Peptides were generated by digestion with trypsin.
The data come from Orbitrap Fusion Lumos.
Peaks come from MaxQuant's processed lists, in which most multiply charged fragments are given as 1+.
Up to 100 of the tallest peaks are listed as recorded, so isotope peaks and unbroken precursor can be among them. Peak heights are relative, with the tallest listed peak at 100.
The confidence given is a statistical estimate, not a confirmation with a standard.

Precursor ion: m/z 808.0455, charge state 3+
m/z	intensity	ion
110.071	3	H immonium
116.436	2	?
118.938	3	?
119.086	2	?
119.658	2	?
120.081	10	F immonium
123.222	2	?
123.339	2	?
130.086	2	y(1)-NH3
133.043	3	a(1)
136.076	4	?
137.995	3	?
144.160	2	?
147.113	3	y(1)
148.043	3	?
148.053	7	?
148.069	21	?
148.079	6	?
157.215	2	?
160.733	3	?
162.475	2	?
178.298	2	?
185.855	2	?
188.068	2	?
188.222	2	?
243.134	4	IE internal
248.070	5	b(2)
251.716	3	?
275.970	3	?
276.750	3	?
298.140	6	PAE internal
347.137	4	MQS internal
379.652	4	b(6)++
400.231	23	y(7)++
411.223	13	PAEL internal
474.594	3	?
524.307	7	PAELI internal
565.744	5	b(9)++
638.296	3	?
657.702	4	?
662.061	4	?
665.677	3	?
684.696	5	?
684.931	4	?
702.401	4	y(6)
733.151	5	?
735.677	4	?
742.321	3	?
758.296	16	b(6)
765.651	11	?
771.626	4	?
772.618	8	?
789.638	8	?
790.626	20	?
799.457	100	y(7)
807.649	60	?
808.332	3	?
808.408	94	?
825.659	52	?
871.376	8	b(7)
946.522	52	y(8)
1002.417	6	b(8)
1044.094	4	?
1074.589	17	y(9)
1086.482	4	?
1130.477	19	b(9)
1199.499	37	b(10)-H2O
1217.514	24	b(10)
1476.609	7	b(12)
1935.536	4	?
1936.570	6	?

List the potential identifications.
C(cam)SMIEHIMQSMQFPAELIEK (prob. 0.99)

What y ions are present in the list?
y1, y6, y7, y8 and y9.